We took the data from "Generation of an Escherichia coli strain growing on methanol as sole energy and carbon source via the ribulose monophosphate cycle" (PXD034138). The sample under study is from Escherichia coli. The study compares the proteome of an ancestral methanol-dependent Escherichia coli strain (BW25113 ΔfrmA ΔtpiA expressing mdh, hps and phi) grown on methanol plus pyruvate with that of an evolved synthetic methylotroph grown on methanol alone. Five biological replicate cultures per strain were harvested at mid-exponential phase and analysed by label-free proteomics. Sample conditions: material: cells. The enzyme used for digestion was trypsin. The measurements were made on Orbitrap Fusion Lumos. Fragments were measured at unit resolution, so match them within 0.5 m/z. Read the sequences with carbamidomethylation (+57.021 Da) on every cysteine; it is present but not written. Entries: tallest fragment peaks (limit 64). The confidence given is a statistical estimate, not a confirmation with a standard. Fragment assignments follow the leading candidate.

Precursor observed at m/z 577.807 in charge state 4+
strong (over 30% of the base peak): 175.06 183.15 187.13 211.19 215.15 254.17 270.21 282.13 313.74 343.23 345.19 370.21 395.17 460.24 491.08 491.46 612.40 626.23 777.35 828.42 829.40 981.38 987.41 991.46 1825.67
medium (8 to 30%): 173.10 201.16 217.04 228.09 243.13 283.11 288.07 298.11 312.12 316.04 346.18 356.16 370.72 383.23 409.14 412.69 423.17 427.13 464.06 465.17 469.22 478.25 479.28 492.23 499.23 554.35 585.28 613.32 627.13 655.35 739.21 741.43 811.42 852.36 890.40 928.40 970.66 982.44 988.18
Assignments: {"y3 +PVK": 343.23, "y4 +R": 499.23, "y5 +L": 612.40, "y6 +E": 741.43, "y7 +S": 828.42, "b5": 626.23, "b5(2+)": 313.74, "b6 +I": 739.21, "b6(2+)": 370.21, "b7 +L": 852.36, "b8 +E": 981.38, "b8(2+)": 491.46, "y2-H2O": 228.09, "y7-NH3": 811.42, "y12-H2O(2+)": 655.35, "y5 iso1": 613.32, "b5 iso1": 627.13, "b8 iso1": 982.44}
Putative peptide: GCHRDILELADTVSELRPVK, probability 99%
Modifications: only the fixed ones
Chemical formula: C98H166N30O32S
Monoisotopic mass: 2307.2005 Da
Explained intensity: 30%
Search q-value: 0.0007
Protein's organism: Escherichia coli
Residues the ladder does not order: G1-D5, L9-V13, P18-K20